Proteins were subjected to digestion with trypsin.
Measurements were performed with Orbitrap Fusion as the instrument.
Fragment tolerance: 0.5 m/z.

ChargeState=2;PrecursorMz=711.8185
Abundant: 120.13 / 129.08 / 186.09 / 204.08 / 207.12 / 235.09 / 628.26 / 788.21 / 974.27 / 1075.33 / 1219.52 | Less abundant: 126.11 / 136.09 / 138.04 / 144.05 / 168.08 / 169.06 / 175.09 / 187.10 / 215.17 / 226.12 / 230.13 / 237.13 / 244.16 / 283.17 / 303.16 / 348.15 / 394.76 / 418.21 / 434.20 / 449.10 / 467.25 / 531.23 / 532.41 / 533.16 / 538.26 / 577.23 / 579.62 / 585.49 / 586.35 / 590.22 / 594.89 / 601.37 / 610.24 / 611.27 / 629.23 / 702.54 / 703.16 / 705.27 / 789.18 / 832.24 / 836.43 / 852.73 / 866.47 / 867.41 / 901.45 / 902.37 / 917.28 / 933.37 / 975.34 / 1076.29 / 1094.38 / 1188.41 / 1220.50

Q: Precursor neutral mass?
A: 1421.622 Da, obtained as 2 × (m/z − 1.00728).

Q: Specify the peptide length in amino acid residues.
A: Peptide length = 13 residues.

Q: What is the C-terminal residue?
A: Arginine [R].

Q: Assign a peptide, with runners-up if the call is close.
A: YALTGEC[+57.0215]PPGSDR [99%]

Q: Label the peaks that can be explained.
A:
m/z 175.09: y1
m/z 207.12: a2
m/z 235.09: b2
m/z 348.15: b3
m/z 394.76: y7²⁺
m/z 434.20: y4
m/z 449.10: b4
m/z 531.23: y5
m/z 538.26: y10²⁺
m/z 594.89: y11²⁺
m/z 610.24: y6-H2O
m/z 628.26: y6
m/z 629.23: y6 13C
m/z 788.21: y7
m/z 789.18: y7 13C
m/z 917.28: y8
m/z 974.27: y9
m/z 975.34: y9 13C
m/z 1075.33: y10
m/z 1076.29: y10 13C
m/z 1188.41: y11

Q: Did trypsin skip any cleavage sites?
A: No site was missed.